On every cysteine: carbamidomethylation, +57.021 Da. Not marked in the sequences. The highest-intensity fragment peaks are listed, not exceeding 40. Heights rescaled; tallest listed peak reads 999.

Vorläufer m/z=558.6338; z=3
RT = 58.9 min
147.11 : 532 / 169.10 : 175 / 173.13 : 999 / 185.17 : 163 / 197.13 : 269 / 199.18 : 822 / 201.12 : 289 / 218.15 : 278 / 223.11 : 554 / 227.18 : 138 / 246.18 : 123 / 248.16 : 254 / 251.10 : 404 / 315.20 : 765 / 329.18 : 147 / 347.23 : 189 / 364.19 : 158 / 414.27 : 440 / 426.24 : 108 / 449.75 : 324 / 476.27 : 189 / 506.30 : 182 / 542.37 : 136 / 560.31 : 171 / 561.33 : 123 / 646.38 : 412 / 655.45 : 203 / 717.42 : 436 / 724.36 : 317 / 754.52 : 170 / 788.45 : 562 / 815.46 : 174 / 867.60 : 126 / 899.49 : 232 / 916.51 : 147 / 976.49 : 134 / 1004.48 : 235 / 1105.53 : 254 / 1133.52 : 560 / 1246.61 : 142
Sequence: LIEQVNRETFEPAK 0.90
PTMs: none
Molecular formula: C74H120N20O24
Calculated mass: 1672.8784 Da
Mass error: +0.7 ppm
Share of listed intensity explained: 27%
Observed mass: 1672.880 Da
Stretches of unproven order: E3-E11
Fragment matches:
y1: 147.11
a2: 199.18
y2-NH3: 201.12
y2: 218.15
b2: 227.18
y3: 315.20
y4-H2O: 426.24
y12++: 724.36

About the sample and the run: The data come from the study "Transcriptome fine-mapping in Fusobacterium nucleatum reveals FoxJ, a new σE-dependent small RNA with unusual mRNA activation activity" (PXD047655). The sample is from Fusobacterium nucleatum subsp. nucleatum ATCC 23726. The sample: strain: ATCC 23726; material: cells; genome: NZ_CP028109.1. The protease used was trypsin. Fragmentation: HCD; instrument: Orbitrap Fusion.